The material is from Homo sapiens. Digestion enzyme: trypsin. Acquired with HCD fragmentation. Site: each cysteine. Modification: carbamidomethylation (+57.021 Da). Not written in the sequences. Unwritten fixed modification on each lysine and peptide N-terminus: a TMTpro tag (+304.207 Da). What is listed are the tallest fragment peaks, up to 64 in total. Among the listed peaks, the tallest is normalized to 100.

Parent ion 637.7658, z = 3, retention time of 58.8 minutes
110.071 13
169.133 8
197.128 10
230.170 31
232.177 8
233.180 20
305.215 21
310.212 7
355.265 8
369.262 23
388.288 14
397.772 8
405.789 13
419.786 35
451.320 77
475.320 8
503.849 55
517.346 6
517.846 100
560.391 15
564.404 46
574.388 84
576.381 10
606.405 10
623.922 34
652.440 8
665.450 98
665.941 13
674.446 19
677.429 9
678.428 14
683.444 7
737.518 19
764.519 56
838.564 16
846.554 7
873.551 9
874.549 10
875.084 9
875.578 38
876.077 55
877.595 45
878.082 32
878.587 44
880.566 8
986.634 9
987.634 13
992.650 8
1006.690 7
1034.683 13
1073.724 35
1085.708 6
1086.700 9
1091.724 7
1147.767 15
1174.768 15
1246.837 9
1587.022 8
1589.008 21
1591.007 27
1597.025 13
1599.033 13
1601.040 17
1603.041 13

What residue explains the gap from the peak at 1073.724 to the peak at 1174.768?
The distance between the peaks is 101.044, which fits the residue mass of threonine (T), 101.048.

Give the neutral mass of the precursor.
In daltons, 1910.276, from (m/z − 1.00728) × 3.

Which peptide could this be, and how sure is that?
  KTPVIVTLK (prob. 99%)

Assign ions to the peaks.
- internal-PV-CO, 169.133
- internal-PV, 197.128
- intact tag, 305.215
- internal-PVI, 310.212
- b1²⁺, 369.262
- b2²⁺, 419.786
- y1, 451.320
- b4²⁺, 517.846
- y2, 564.404
- b5²⁺, 574.388
- b6²⁺, 623.922
- y3, 665.450
- b7²⁺, 674.446
- b1, 737.518
- y4, 764.519
- b2, 838.564
- a4, 1006.690
- b4, 1034.683
- y7, 1073.724
- b5, 1147.767
- y8, 1174.768
- b6, 1246.837